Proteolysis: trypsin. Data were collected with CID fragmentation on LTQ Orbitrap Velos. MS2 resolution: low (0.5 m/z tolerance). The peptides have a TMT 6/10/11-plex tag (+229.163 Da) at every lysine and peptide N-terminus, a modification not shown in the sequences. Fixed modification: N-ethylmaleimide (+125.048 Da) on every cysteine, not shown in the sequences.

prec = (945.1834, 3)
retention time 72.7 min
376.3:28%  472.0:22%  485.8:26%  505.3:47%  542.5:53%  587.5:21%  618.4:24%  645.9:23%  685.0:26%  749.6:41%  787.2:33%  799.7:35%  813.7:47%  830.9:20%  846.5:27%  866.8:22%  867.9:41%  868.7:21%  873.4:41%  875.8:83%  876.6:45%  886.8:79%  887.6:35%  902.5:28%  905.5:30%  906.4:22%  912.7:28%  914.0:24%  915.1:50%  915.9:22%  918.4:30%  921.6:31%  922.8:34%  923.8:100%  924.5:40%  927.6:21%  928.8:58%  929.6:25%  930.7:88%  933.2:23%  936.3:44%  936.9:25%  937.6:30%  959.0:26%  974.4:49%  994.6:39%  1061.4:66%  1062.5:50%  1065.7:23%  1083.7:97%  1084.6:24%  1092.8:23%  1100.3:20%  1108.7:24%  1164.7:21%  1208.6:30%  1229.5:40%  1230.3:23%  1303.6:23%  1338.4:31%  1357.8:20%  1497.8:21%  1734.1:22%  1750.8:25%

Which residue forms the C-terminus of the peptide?
Lysine, i.e. K.

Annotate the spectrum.
y1 (376.3), y2 (505.3), y3 (618.4), y4 (846.5), y6 (974.4), y7 (1061.4), y8 (1208.6), y13 (1750.8), y13²⁺ (875.8), b1 (587.5), b5²⁺ (485.8), b6 (1083.7), b6²⁺ (542.5), b9²⁺ (685.0), b10 (1497.8), b10²⁺ (749.6), b11²⁺ (813.7), b12²⁺ (886.8), b13²⁺ (930.7), b14²⁺ (959.0), b15²⁺ (994.6), b16²⁺ (1108.7), b18²⁺ (1229.5), b6-H2O (1065.7), b13-H2O²⁺ (921.6), y7 13C (1062.5), b6 13C (1084.6)

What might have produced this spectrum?
KPQASLPGMEQFSGACLEK
Match probability: 99%